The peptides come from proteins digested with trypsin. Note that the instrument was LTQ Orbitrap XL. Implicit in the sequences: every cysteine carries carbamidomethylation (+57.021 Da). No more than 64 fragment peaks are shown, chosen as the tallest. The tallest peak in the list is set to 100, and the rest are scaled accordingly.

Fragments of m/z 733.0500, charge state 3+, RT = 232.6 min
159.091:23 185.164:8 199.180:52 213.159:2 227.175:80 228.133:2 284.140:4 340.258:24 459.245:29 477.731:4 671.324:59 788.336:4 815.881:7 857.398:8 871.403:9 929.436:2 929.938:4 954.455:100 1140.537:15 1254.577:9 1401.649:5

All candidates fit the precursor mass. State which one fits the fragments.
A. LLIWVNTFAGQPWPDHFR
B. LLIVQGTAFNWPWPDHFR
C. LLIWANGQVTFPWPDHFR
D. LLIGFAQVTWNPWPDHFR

Choice B (LLIVQGTAFNWPWPDHFR). Totals of matched b and y ions: 8 for A, 12 for B, 8 for C and 9 for D.

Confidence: 99%
Assignments:
ion	m/z
imm. W	159.091
int(IV-CO)	185.164
a2	199.180
int(IV)	213.159
b2	227.175
int(VQ)	228.133
int(WP)	284.140
b3	340.258
y3	459.245
y7++	477.731
y5	671.324
y13++	815.881
y6	857.398
y14-NH3++	871.403
y15++	929.436
y7	954.455
y8	1140.537
y9	1254.577
y10	1401.649